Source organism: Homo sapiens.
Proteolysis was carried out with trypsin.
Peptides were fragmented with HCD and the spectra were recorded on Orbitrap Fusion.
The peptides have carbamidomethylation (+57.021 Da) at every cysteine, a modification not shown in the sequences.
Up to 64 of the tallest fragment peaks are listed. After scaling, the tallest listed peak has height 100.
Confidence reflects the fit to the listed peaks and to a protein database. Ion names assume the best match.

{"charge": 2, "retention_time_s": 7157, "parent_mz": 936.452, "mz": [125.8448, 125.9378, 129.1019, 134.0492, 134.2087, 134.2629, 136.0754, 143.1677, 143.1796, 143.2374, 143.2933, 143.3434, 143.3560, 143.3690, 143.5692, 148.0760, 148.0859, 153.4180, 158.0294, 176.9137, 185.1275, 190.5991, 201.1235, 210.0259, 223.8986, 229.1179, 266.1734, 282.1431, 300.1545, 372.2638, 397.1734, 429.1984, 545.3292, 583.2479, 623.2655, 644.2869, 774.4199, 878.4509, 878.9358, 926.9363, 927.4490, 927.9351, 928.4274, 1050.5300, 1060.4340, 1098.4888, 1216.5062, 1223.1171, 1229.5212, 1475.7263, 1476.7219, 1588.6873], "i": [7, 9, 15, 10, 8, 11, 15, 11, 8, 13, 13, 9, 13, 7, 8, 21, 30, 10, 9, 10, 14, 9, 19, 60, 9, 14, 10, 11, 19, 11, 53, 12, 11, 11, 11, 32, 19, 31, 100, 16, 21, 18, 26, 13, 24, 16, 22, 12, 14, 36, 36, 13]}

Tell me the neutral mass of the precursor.
Evaluating 2 × (m/z − 1.00728) gives 1870.889 Da.

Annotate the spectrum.
185.1275: y1 +R[Label:13C(6)15N(4)]
774.4199: y6
1050.5300: y8 +FE
1475.7263: y12
878.9358: y14^2 +R[Label:13C(6)15N(4)]D
282.1431: b2 +DR[Label:13C(6)15N(4)]
397.1734: b3 +D
623.2655: b5 +PE
1098.4888: b9
1229.5212: b10 +M
1588.6873: b13 +PYV
927.4490: precursor-H2O^2
927.9351: precursor-NH3^2
136.0754: immonium Y
1476.7219: y12 iso1

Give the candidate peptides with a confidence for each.
1) DR[Label:13C(6)15N(4)]DPEAQFEMPYVVR[Label:13C(6)15N(4)] 90%

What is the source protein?
Protein arginine N-methyltransferase 5 (PRMT5, O14744), residues 491 to 505.

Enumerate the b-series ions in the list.
b2, b3, b5, b9, b10 and b13.